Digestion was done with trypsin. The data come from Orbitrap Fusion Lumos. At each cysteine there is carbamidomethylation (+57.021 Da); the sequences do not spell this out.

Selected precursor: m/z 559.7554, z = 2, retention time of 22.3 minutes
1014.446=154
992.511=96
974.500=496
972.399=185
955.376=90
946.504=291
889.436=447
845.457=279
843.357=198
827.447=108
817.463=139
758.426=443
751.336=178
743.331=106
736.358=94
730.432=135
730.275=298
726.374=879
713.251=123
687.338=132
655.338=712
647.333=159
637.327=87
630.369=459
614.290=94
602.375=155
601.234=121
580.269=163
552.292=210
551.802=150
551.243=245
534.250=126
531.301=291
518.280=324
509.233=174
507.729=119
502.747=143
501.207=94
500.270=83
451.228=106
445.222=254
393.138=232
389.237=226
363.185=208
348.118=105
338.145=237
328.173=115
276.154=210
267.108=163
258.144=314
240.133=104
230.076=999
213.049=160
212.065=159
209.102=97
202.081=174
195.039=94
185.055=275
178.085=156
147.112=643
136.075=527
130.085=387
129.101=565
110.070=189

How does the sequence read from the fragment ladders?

Neutral precursor mass: 1117.496 Da, from m/z 559.7554 at charge 2+.

From the C-terminus, the y series, with water plus one proton (19.018) as its origin:
y1 147.112: +128.094 = K
y2 276.154: +129.042 = E
y3 389.237: +113.083 = L/I
y4 518.280: +129.043 = E
y5 655.338: +137.058 = H
y6 726.374: +71.036 = A
y7 889.436: +163.062 = Y
End of the y ladder to MH+: 229.07 = possibly D + N (order not shown)

b series read N-terminus first; origin at a proton (1.007):
b2 230.076: +229.069 = possibly D + N (order not shown)
b3 393.138: +163.062 = Y
b5 601.234: +208.096 = possibly A + H (order not shown)
b6 730.275: +129.041 = E
b7 843.357: +113.082 = L/I
b8 972.399: +129.042 = E
Subtract the last b ion from the whole peptide (MH+, less water): 128.09 = K

From these steps alone: [229.069]YAHELEK. Leu and Ile weigh the same, so both are written L.

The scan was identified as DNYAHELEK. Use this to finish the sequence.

- DN: calculated 229.070, observed 229.069
The peptide's calculated mass is 1117.504 Da.

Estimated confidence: confident
Explained peaks:
- imm. H, 110.070
- y1-H2O, 129.101
- y1-NH3, 130.085
- imm. Y, 136.075
- y1, 147.112
- a2, 202.081
- internal AH, 209.102
- b2-H2O, 212.065
- b2-NH3, 213.049
- b2, 230.076
- y2-H2O, 258.144
- internal HE, 267.108
- y2, 276.154
- y5++, 328.173
- internal AHE, 338.145
- y3, 389.237
- b3, 393.138
- y7++, 445.222
- internal AHEL, 451.228
- y4-H2O, 500.270
- internal YAHE, 501.207
- internal HELE, 509.233
- y4, 518.280
- p-NH3++, 551.243
- b5, 601.234
- y5-H2O, 637.327
- y5, 655.338
- b6-NH3, 713.251
- y6, 726.374
- b6, 730.275
- b7, 843.357
- y7, 889.436
- b8-NH3, 955.376
- b8, 972.399